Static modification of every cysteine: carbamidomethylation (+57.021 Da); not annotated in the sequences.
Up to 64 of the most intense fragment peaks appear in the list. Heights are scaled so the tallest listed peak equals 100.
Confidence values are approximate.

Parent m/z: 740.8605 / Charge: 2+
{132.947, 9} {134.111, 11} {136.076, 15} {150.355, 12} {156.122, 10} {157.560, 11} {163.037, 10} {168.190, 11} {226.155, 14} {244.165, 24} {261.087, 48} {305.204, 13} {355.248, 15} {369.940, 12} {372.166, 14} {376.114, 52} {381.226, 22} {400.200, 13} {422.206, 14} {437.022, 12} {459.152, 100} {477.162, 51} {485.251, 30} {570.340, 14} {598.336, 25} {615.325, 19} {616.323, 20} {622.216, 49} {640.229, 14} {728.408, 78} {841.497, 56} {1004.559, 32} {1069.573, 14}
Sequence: YN(-17.03)DTYIISFHPK (confidence 75%)
Precursor neutral mass: 1479.706 Da
Annotation:
{132.947, 9}(n/a) {134.111, 11}(n/a) {136.076, 15}(Imm-Y) {150.355, 12}(n/a) {156.122, 10}(n/a) {157.560, 11}(n/a) {163.037, 10}(n/a) {168.190, 11}(n/a) {226.155, 14}(y2-H2O) {244.165, 24}(y2) {261.087, 48}(b2) {305.204, 13}(n/a) {355.248, 15}(n/a) {369.940, 12}(n/a) {372.166, 14}(SFH internal) {376.114, 52}(b3) {381.226, 22}(y3) {400.200, 13}(n/a) {422.206, 14}(n/a) {437.022, 12}(n/a) {459.152, 100}(b4-H2O) {477.162, 51}(b4) {485.251, 30}(ISFH internal) {570.340, 14}(n/a) {598.336, 25}(n/a) {615.325, 19}(y5) {616.323, 20}(n/a) {622.216, 49}(b5-H2O) {640.229, 14}(b5) {728.408, 78}(y6) {841.497, 56}(y7) {1004.559, 32}(y8) {1069.573, 14}(n/a)

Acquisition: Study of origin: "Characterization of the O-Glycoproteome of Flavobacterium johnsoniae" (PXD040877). Material from Flavobacterium johnsoniae UW101 was analysed. Recorded for this sample: strain: UW101; extract: SDS-PAGE gel bands, trypsin digest. The digest was prepared with trypsin. The instrument in this experiment was Orbitrap Fusion Lumos.